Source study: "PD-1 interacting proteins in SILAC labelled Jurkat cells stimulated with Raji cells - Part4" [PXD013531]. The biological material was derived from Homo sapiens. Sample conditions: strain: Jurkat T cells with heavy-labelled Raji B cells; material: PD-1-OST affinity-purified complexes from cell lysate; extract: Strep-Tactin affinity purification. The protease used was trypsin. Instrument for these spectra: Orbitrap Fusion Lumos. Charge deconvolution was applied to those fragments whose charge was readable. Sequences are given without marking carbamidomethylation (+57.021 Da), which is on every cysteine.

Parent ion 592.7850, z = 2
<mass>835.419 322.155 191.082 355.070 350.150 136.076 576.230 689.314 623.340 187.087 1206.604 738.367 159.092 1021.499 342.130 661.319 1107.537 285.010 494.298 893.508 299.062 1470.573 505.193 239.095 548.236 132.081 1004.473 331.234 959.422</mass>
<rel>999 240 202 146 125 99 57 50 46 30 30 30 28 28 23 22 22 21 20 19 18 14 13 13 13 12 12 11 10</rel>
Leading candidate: YWPDEYALK [very strong]
Molecular formula: C58H77N11O16 | Theoretical neutral mass: 1183.5550 Da | Precursor error: +0.4 ppm | Share of listed intensity explained: 76% | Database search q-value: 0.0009 | Precursor neutral mass: 1183.555 Da
Fragment assignments: y(3) 331.234, y(4) 494.298, y(5) 623.340, y(6) 738.367, y(7) 835.419, y(8) 1021.499, b(2) 350.150, y(8)-17 1004.473, a(2) 322.155, PDE internal 342.130, PDEY internal 505.193, PDEYA internal 576.230, PDEYAL internal 689.314, imm. Y 136.076, imm. W 159.092